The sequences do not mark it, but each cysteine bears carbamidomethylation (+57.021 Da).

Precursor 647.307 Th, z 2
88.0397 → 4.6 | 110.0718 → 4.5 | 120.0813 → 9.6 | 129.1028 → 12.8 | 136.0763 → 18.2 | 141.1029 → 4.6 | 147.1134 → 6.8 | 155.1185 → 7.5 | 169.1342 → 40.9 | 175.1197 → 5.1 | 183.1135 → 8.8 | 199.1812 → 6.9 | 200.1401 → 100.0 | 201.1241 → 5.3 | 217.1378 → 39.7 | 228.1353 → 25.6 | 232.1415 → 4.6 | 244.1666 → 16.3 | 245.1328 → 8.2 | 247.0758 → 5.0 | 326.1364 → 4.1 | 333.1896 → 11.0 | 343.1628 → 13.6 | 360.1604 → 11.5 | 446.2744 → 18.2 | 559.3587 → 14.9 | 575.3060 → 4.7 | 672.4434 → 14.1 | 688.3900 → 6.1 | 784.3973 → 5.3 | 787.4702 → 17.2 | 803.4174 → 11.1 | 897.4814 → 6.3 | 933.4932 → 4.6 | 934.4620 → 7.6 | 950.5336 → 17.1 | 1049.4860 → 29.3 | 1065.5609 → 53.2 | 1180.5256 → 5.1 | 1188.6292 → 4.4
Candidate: LMDMDIDEALK
How sure: very strong, 99%
Modified residues: none
Backbone bonds with an ion: 7 of 10
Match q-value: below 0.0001
Observed mass: 1292.599 Da
Order not fixed by the main ion series: D7-L10
Identified fragments: 88.0397 -> immonium D | 129.1028 -> y1-H2O | 147.1134 -> y1 | 217.1378 -> a2 | 245.1328 -> b2 | 360.1604 -> b3 | 575.3060 -> y5 | 688.3900 -> y6 | 803.4174 -> y7 | 934.4620 -> y8 | 1049.4860 -> y9 | 1180.5256 -> y10
Probably co-isolated: NIDYDLIITGR, charge 2, m/z 646.85; its peaks: 175.1197 -> y1 | 228.1353 -> b2 | 232.1415 -> y2 | 333.1896 -> y3 | 343.1628 -> b3 | 446.2744 -> y4 | 559.3587 -> y5 | 672.4434 -> y6 | 787.4702 -> y7 | 950.5336 -> y8 | 1065.5609 -> y9

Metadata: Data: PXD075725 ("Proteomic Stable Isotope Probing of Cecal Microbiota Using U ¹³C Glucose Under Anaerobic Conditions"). Recorded for this sample: organism: mouse cecal microbiota; treatment: 100% U-13C glucose labelling; medium: deoxygenated M9 medium with 0.3 g/L sodium thioglycolate; setting: anaerobic incubation. Protease for the digest: trypsin. The fragmentation method was HCD, and the measurements were made on Orbitrap Fusion Lumos.